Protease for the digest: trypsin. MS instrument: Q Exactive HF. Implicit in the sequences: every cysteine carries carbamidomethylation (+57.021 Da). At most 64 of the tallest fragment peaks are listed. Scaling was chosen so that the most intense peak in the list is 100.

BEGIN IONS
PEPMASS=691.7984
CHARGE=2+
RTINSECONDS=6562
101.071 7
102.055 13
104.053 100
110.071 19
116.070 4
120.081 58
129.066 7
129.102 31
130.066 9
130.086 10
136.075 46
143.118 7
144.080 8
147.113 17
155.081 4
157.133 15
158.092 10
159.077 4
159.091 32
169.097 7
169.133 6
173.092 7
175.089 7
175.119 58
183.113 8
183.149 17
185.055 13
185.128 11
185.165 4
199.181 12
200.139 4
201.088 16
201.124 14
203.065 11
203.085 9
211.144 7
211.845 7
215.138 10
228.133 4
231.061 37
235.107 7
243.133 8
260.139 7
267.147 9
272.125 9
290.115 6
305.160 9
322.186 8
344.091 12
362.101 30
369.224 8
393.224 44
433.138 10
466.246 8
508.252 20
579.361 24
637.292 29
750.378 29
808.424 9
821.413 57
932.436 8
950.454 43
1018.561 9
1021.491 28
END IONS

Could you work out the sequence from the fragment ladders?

At charge 2+, a precursor m/z of 691.7984 gives a neutral mass of 1381.582 Da.

y series, reading in from the C-terminus, initial value water plus a proton (19.018):
y1 175.119: +156.101 = R
y2 322.186: +147.067 = F
y3 393.224: +71.038 = A
y(n) 750.378: +357.154 = a gap, left open
y(n) 821.413: +71.035 = A
y(n) 950.454: +129.041 = E
y(n) 1021.491: +71.037 = A
The last y ion falls 361.10 short of MH+, which corresponds to a gap, left open

From the N-terminus, the b series, with one proton (1.007) as its origin:
b2 231.061: +230.054 = possibly D + D
b3 362.101: +131.040 = M
b4 433.138: +71.037 = A

The steps fix [230.054]MAEA[357.154]AFR, where a mass stands for residues that they leave open.

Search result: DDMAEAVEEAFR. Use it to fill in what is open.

- DD: calculated 230.054, observed 230.054
- VEE: calculated 357.154, observed 357.154
Calculated mass 1381.582 Da; observed 1381.582 Da.

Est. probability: 99%
Labelled peaks: 102.06 is immonium E | 104.05 is immonium M | 120.08 is immonium F | 158.09 is y(1)-NH3+ | 173.09 is int. AE-CO | 175.09 is int. MA-CO | 175.12 is y(1)+ | 201.09 is int. AE | 203.07 is a(2)+ | 203.09 is int. MA | 231.06 is b(2)+ | 272.13 is int. AEA | 305.16 is y(2)-NH3+ | 322.19 is y(2)+ | 344.09 is b(3)-H2O+ | 362.10 is b(3)+ | 393.22 is y(3)+ | 433.14 is b(4)+ | 750.38 is y(6)+ | 821.41 is y(7)+ | 932.44 is y(8)-H2O+ | 950.45 is y(8)+ | 1021.49 is y(9)+